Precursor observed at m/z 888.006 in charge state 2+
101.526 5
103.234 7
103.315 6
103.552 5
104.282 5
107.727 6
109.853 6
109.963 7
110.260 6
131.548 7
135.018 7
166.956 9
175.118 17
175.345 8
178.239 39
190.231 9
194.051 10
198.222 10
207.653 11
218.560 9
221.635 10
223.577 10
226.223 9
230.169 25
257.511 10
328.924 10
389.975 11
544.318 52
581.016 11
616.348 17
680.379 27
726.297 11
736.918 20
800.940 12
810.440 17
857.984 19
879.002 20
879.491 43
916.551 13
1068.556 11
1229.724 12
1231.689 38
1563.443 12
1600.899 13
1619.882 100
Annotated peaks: y1+ = 175.12; whole tag = 230.17; y4+ = 544.32; b7++ = 616.35; b8++ = 680.38; b9++ = 736.92; b10++ = 800.94; precursor-H2O++ = 879.00; precursor-NH3++ = 879.49; b4+ = 916.55; b7+ = 1231.69; b10+ = 1600.90
Likeliest peptide: [+229.1629]-AEK[+229.1629]ELSDQIQR
Assignment confidence: 90%
Runners-up: none
Explained intensity: 41% | Cleavages seen: 5 of 10 | Protein: FERM domain-containing protein (EZR, A0ABI7YAY9) | Protein positions: 361-371 | Order not fixed by the main ion series: A1-E4, L5-D7

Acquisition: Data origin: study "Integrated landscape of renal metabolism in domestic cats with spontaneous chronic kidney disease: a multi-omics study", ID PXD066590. The sample was prepared from Felis catus. Experimental condition: material: kidney cortex. Digestion of the proteins employed trypsin. Measured on Orbitrap Fusion Lumos.